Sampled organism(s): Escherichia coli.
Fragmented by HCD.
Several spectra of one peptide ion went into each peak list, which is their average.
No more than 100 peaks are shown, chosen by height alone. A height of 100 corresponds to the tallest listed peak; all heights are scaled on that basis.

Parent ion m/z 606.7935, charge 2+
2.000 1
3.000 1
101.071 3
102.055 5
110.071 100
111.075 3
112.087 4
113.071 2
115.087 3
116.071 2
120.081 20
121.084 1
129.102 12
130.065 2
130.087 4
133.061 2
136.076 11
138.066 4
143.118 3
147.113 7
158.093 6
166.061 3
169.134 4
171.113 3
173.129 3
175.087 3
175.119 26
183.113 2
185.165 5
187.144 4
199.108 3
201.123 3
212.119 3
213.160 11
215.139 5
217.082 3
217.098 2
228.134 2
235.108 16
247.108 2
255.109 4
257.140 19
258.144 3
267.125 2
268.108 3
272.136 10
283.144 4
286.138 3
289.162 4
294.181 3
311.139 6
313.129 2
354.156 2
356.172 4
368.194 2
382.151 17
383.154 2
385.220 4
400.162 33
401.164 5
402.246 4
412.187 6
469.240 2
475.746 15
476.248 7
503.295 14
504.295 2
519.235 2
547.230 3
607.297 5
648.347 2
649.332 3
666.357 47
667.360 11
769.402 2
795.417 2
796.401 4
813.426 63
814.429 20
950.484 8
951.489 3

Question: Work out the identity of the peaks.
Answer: 175.119 is y1 +R; 289.162 is y2 +N; 402.246 is y3 +L; 503.295 is y4 +T; 666.357 is y5 +Y; 813.426 is y6 +F; 950.484 is y7 +H; 475.746 is y7++; 400.162 is b3 +DFH; 547.230 is b4 +F; 158.093 is y1-NH3; 272.136 is y2-NH3; 385.220 is y3-NH3; 648.347 is y5-H2O; 649.332 is y5-NH3; 795.417 is y6-H2O; 796.401 is y6-NH3; 382.151 is b3-H2O; 235.108 is a2; 519.235 is a4; 187.144 is int TL-CO; 215.139 is int TL; 228.134 is int LN; 283.144 is int FY-CO; 311.139 is int FY; 412.187 is int FYT; 110.071 is Imm-H; 112.087 is Imm-R-NH3; 120.081 is Imm-F; 136.076 is Imm-Y; 111.075 is Imm-H iso1; 121.084 is Imm-F iso1; 383.154 is b3-H2O iso1; 401.164 is b3 iso1; 476.248 is y7++ iso1; 504.295 is y4 iso1; 667.360 is y5 iso1; 814.429 is y6 iso1; 951.489 is y7 iso1

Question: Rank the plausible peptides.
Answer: DFHFYTLNR (confidence 99%)

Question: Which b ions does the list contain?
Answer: b3 and b4.

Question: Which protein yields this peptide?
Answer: 5,10-methylenetetrahydrofolate reductase (metF, P0AEZ1), residues 271 to 279.

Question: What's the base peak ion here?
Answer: The annotation at m/z 110.071 is Imm-H, which stands for the immonium ion of histidine.

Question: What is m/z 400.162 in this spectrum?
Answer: Peak m/z 400.162 -> b3: the first 3 residues (DFH), charge 1+.